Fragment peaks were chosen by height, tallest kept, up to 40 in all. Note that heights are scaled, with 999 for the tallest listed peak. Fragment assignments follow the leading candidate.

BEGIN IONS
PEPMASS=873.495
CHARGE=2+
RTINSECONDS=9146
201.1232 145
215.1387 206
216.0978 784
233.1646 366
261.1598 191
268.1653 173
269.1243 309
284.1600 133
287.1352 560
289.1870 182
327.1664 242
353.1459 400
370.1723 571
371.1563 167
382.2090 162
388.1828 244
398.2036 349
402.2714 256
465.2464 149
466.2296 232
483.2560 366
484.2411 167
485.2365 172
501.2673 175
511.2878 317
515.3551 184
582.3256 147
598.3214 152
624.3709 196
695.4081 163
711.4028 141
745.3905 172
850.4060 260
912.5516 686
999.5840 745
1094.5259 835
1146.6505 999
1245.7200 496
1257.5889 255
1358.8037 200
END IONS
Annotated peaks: 289.1870: y3, 402.2714: y4, 515.3551: y5, 912.5516: y9, 999.5840: y10, 1146.6505: y11, 1245.7200: y12, 1358.8037: y13, 216.0978: b2, 287.1352: b3, 388.1828: b4, 501.2673: b5, 201.1232: y2-NH3, 269.1243: b3-H2O, 370.1723: b4-H2O, 371.1563: b4-NH3, 483.2560: b5-H2O, 484.2411: b5-NH3, 582.3256: b6-H2O, 215.1387: TL internal, 327.1664: PTQ internal, 398.2036: PTQA internal, 511.2878: PTQAL internal, 624.3709: PTQALL internal
Proposed peptide: TNATLVFSPTQALLAAK
Assignment confidence: 0.99
Formula: C79H132N20O24 | Calculated monoisotopic mass: 1744.9723 Da | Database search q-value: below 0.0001

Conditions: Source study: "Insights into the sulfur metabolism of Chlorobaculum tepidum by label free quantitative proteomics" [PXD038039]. The sample originates from Chlorobaculum tepidum TLS. Recorded for this sample: material: whole cell lysate; time: 40 hours post incubation. The protease here was trypsin. Frag. method: HCD.